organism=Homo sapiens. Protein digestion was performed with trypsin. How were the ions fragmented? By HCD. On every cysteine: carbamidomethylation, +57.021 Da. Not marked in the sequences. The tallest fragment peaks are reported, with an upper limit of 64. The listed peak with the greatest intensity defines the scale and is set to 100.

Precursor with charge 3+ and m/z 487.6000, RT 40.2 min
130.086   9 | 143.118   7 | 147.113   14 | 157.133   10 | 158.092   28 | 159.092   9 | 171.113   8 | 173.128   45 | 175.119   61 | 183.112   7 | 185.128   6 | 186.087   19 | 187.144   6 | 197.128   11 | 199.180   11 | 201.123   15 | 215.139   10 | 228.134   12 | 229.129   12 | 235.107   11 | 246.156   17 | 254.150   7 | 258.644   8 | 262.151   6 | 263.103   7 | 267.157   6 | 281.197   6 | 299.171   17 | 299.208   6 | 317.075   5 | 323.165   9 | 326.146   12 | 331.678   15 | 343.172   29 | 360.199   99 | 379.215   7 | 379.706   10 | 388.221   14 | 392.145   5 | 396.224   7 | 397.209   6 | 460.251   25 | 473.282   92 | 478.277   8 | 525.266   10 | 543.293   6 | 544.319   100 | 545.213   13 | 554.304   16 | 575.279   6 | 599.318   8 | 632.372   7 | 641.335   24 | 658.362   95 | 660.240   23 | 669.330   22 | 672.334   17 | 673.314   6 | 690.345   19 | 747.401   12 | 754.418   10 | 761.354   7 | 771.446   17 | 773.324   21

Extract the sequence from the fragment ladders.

The precursor at m/z 487.6000 with charge 3+ has a neutral mass of 1459.778 Da.

y ladder, read from the C-terminal end, beginning with water plus a proton (19.018):
y1 175.119: +156.101 = R
y2 246.156: +71.037 = A
y3 360.199: +114.043 = N
y4 473.282: +113.083 = L/I
y5 544.319: +71.037 = A
y6 658.362: +114.043 = N
y7 771.446: +113.084 = L/I
From the end of the y ladder to the whole peptide (MH+): 689.34 = a gap, left open

The b ladder begins at 1.007 (a proton) and is read from the N-terminus:
b? 171.113: +170.106 = a gap that fits A + V, or G + L/I (order open)
b? 299.208: +128.095 = K
b? 690.345: +391.137 = a gap, left open

Combined: <gap 170.106>K<gap 391.137>LNALNAR. These steps give only the mass of each gap. Leu and Ile weigh the same, so both are written L.

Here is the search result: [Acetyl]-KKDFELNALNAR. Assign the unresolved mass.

Gap 170.106 -> [Acetyl]-K (170.106)
Gap 391.137 -> DFE (391.138)
Whole peptide: calculated 1459.778 Da, measured 1459.778.

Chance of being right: 0.99
Annotation:
- 143.118: a(1)
- 157.133: internal AL-CO
- 158.092: y(1)-NH3
- 171.113: b(1)
- 175.119: y(1)
- 185.128: internal AL
- 186.087: internal NA
- 228.134: internal LN
- 229.129: y(2)-NH3
- 235.107: internal DF-CO
- 246.156: y(2)
- 263.103: internal DF
- 281.197: b(2)-H2O
- 299.171: internal LNA
- 299.208: b(2)
- 343.172: y(3)-NH3
- 360.199: y(3)
- 392.145: internal DFE
- 396.224: b(3)-H2O
- 397.209: b(3)-NH3
- 473.282: y(4)
- 543.293: b(4)-H2O
- 544.319: y(5)
- 599.318: b(10)-H2O 2+
- 641.335: y(6)-NH3
- 658.362: y(6)
- 672.334: b(5)-H2O
- 673.314: b(5)-NH3
- 690.345: b(5)
- 754.418: y(7)-NH3
- 771.446: y(7)